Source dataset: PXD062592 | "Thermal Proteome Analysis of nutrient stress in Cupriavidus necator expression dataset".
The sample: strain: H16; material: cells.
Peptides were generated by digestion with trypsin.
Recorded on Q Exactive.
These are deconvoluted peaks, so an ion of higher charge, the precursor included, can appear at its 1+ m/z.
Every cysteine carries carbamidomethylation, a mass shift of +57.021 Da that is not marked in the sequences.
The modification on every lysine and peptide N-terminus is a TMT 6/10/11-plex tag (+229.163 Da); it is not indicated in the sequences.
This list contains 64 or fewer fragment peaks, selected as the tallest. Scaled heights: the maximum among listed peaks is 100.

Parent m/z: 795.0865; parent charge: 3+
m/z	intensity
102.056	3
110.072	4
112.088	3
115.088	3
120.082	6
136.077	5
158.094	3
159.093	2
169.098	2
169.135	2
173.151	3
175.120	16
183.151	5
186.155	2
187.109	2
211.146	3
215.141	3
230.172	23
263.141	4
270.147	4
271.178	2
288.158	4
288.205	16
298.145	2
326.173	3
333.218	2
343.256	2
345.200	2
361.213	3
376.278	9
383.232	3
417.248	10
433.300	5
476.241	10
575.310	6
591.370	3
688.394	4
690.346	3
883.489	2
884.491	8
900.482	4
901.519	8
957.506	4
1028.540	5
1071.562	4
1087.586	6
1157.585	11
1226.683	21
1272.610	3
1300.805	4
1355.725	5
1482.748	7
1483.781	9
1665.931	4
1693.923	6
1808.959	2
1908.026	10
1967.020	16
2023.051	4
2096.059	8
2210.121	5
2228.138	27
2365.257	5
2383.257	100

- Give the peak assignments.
  175.120: y1; 288.205: y2; 417.248: y3; 690.346: y6; 900.482: y8; 957.506: y9; 1028.540: y10; 1157.585: y11; 1272.610: y12; 1482.748: y14; 1808.959: y17; 1908.026: y18; 2023.051: y19; 361.213: b1; 476.241: b2; 575.310: b3; 688.394: b4; 901.519: b6; 1226.683: b9; 1355.725: b10; 1483.781: b12; 1693.923: b14; 1967.020: b17; 2096.059: b18; 158.094: y1-NH3; 271.178: y2-NH3; 884.491: b6-NH3; 333.218: a1; 1665.931: a14; 2383.257: parent; 183.151: int(PI-CO); 211.146: int(PI); 326.173: int(PID); 102.056: imm. E; 112.088: imm. R-NH3; 230.172: cleaved tag

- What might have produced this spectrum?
  MDVLGRPIDEAGPIASDELR (99%)